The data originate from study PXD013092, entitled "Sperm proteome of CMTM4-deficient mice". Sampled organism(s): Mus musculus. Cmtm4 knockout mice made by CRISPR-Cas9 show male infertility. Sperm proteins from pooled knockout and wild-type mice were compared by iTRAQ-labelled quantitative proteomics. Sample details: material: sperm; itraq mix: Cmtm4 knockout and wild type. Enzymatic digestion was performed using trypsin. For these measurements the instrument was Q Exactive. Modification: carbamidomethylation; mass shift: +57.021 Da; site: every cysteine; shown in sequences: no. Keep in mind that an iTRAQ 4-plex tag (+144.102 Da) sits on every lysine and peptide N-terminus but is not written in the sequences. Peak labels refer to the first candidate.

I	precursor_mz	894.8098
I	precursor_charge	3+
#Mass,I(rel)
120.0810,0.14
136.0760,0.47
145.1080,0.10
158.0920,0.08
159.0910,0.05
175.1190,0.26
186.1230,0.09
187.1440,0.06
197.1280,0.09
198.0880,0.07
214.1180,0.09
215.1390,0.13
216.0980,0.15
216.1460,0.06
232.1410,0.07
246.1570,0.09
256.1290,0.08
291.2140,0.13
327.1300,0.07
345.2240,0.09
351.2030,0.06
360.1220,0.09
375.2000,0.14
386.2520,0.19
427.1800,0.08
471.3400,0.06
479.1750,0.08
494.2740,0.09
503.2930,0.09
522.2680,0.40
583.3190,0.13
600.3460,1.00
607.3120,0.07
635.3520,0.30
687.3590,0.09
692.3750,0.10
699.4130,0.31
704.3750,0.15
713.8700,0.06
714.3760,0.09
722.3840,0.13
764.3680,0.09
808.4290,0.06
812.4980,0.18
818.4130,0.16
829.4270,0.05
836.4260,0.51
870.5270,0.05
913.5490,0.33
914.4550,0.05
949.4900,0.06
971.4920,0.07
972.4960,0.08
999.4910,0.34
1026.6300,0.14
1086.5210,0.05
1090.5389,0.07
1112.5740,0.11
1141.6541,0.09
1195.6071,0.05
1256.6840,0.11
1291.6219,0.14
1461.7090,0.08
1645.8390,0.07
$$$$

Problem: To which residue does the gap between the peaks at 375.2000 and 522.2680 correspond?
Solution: Gap of 147.0680 observed, consistent with residue mass 147.0684 for phenylalanine (F).

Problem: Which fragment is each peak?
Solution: 120.0810 (immonium F); 136.0760 (immonium Y); 145.1080 (tag ion); 158.0920 (y1-NH3); 175.1190 (y1); 186.1230 (internal NV-CO); 187.1440 (internal LT-CO); 197.1280 (internal VP); 198.0880 (internal TN-H2O); 214.1180 (internal NV); 215.1390 (internal LT); 216.0980 (internal TN); 232.1410 (y2); 246.1570 (b1); 256.1290 (internal PGT); 345.2240 (y3); 375.2000 (b2); 494.2740 (a3); 503.2930 (y5); 522.2680 (b3); 583.3190 (y6-NH3); 600.3460 (y6); 635.3520 (b4); 699.4130 (y7); 704.3750 (b5-H2O); 722.3840 (b5); 808.4290 (a6); 812.4980 (y8); 818.4130 (b6-H2O); 836.4260 (b6); 913.5490 (y9); 971.4920 (a7); 972.4960 (a7 iso1); 999.4910 (b7); 1026.6300 (y10); 1112.5740 (b8); 1141.6541 (y11); 1195.6071 (b9-H2O); 1256.6840 (y12)

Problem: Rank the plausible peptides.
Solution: TEFLSNYLTNVDDITLVPGTLGR, almost certain, 99%